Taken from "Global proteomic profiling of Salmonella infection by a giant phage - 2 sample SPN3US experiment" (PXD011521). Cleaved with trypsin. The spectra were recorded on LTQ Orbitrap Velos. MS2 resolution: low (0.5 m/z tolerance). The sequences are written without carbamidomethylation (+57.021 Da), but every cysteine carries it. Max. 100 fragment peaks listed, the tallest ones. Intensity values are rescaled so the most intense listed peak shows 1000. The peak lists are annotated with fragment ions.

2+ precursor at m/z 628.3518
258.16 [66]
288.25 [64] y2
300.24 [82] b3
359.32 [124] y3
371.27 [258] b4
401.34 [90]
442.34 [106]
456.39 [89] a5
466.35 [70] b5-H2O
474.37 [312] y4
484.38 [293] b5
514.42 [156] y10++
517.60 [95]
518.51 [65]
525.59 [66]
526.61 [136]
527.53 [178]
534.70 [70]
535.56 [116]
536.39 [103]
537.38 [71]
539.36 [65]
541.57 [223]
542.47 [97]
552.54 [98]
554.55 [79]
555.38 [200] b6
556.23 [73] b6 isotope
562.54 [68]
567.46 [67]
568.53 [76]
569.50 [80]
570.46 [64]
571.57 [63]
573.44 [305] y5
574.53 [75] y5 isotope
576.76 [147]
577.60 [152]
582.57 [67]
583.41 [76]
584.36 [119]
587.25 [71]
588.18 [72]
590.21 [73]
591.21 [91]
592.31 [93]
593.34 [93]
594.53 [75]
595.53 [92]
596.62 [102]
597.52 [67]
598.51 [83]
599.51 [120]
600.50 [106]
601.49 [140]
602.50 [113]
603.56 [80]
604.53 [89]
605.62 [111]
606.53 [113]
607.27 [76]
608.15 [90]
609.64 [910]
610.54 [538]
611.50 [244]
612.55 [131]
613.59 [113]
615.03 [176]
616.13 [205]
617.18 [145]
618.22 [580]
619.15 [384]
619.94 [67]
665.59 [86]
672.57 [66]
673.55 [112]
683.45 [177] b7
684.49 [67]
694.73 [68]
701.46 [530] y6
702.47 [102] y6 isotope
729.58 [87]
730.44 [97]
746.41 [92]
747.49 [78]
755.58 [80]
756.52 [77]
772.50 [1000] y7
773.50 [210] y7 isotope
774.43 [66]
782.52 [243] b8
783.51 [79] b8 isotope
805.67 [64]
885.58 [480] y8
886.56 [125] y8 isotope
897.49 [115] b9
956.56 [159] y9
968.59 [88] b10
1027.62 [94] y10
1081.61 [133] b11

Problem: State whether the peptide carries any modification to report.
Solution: Modifications to report: none.

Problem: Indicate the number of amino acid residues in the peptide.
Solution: A total of 12 residues.

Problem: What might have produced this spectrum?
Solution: IDAALAQVDALR
Confidence in the match: 99%

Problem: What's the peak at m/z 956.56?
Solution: The identity of the m/z 956.56 peak is y9: the last 9 residues (ALAQVDALR), charge 1+.

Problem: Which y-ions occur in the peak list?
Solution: y2, y3, y4, y5, y6, y7, y8, y9 and y10.